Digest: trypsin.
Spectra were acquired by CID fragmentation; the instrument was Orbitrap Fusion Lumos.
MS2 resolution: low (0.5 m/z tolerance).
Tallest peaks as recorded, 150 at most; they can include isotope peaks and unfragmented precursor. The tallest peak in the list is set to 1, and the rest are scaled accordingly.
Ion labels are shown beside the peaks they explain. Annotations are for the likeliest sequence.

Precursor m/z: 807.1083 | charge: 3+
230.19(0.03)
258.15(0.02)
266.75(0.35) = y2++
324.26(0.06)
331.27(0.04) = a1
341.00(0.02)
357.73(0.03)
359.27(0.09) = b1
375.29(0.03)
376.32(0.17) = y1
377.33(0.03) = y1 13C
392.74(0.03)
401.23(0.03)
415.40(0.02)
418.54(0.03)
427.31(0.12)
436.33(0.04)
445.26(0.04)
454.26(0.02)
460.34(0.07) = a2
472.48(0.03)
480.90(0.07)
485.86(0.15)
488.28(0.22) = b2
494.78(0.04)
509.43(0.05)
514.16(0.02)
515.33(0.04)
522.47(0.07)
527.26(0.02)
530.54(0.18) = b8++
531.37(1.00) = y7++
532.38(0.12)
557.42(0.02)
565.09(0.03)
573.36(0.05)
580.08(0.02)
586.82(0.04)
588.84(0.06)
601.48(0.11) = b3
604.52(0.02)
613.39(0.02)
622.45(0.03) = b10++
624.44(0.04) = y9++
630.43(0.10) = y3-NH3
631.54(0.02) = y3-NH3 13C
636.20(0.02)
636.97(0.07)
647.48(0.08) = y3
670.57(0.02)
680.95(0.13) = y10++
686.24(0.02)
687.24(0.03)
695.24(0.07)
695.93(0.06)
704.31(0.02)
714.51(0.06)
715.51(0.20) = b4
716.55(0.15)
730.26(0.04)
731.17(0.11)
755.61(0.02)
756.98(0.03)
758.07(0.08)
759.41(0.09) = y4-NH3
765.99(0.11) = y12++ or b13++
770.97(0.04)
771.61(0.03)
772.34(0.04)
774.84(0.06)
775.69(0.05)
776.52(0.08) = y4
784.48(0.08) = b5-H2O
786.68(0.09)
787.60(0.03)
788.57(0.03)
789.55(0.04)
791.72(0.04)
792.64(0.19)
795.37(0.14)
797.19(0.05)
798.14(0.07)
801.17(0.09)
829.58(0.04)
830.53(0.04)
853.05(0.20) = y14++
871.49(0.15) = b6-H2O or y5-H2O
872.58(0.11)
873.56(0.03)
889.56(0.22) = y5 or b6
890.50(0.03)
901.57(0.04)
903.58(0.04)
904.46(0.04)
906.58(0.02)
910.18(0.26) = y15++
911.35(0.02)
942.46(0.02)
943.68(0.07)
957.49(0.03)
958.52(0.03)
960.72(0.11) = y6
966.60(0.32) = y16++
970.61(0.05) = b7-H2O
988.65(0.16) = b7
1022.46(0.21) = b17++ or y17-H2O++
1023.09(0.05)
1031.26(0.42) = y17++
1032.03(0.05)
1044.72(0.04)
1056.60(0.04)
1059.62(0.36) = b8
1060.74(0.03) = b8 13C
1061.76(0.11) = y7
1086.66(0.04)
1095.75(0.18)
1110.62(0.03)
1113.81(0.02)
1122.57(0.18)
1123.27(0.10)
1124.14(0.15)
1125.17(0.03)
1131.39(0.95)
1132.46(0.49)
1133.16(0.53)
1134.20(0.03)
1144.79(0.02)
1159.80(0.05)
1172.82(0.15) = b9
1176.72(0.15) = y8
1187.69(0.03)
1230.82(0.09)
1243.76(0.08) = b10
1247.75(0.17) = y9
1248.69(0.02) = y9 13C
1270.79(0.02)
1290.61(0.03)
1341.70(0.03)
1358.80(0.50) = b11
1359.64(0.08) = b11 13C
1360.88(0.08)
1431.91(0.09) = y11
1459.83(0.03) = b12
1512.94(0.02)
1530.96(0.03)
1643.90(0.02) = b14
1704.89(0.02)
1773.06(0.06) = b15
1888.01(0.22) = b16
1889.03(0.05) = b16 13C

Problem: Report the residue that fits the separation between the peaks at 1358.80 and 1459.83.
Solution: The peaks are 101.03 apart, matching threonine (T) with residue mass 101.05.

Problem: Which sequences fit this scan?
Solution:
- [TMT6plex]-EELNSSVAIADTALEDRK[TMT6plex] (near certain, 99%)

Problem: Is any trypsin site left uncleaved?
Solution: n = 1; after R17.

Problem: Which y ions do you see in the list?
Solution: y1, y2, y3, y4, y6, y7, y8, y9, y10, y11, y14, y15, y16 and y17.